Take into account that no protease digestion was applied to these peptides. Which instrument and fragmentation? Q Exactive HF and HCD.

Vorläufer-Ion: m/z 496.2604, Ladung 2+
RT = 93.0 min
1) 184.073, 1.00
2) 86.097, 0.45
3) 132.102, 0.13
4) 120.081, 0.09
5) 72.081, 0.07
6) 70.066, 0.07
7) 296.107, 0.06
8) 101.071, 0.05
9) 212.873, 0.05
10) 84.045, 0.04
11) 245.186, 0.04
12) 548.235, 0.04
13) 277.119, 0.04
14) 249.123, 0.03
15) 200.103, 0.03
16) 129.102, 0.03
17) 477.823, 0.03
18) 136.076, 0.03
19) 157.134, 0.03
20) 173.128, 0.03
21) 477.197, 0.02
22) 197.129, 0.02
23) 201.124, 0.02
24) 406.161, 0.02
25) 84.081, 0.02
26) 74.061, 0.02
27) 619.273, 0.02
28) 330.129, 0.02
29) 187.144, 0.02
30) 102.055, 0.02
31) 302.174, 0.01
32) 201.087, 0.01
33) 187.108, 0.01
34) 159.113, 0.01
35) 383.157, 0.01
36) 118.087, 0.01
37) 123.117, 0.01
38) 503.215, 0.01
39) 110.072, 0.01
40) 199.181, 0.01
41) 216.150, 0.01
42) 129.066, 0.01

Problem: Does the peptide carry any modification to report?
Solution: No modifications to list.

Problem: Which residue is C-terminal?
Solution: Leucine or isoleucine (L/I).

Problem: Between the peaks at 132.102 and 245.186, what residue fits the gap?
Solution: Here the gap is 113.084, a match for leucine or isoleucine (L/I) with its residue mass of 113.084.

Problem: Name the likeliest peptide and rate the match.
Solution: FEEAAAQLL
Reliability: 99%
Could also be: none

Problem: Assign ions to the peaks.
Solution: [(132.102, "y1"), (245.186, "y2"), (277.119, "b2"), (406.161, "b3"), (477.197, "b4"), (548.235, "b5"), (619.273, "b6"), (249.123, "a2"), (330.129, "int(EEA)"), (84.045, "E-H2O immonium"), (86.097, "L/I immonium"), (101.071, "Q immonium"), (102.055, "E immonium"), (120.081, "F immonium")]

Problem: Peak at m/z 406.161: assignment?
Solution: The annotation at m/z 406.161 is b3, which stands for the first 3 residues (FEE), charge 1+.

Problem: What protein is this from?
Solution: General transcription factor 3C polypeptide 4 (GTF3C4, Q9UKN8), residues 518 to 526.

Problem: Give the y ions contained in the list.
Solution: y1 and y2.

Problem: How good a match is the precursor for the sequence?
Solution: m/z (calc) = 496.2584; error = +4.1 ppm.